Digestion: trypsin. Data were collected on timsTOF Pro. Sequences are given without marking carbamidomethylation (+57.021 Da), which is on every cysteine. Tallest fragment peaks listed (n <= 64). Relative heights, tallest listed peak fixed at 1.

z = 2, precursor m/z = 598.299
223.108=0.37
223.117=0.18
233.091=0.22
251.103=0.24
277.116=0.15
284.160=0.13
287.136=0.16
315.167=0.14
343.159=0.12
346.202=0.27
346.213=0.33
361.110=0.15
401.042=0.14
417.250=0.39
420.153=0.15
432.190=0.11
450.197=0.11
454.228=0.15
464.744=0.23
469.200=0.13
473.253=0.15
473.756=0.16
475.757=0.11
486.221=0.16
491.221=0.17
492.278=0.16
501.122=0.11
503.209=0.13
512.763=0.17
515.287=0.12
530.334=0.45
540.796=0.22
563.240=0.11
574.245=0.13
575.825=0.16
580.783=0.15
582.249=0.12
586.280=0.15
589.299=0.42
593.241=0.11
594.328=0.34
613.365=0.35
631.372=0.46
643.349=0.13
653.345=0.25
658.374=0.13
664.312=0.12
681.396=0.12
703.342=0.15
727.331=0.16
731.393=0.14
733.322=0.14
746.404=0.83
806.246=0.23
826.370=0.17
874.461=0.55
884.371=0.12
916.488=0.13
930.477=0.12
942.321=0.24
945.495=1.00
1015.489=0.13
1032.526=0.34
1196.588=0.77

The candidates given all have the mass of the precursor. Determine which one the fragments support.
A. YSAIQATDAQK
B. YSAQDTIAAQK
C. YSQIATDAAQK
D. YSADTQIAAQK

Candidate B: YSAQDTIAAQK. Matches (b and y ions) = 6 for A, 11 for B, 6 for C and 8 for D.

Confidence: 99%
Interpreted peaks:
| m/z | ion |
|---|---|
| 945.495 | y9 |
| 746.404 | y7 |
| 874.461 | y8 |
| 631.372 | y6 |
| 530.334 | y5 |
| 589.299 | prec-H2O(2+) |
| 417.250 | y4 |
| 223.108 | a2 |
| 613.365 | y6-H2O |
| 1032.526 | y10 |
| 346.213 | y3 |
| 251.103 | b2 |
| 464.744 | y9-NH3(2+) |
| 233.091 | b2-H2O |
| 287.136 | int. SAQ |
| 473.756 | y9(2+) isotope |
| 473.253 | y9(2+) |
| 1015.489 | y10-NH3 |
| 432.190 | b4-H2O |
| 450.197 | b4 |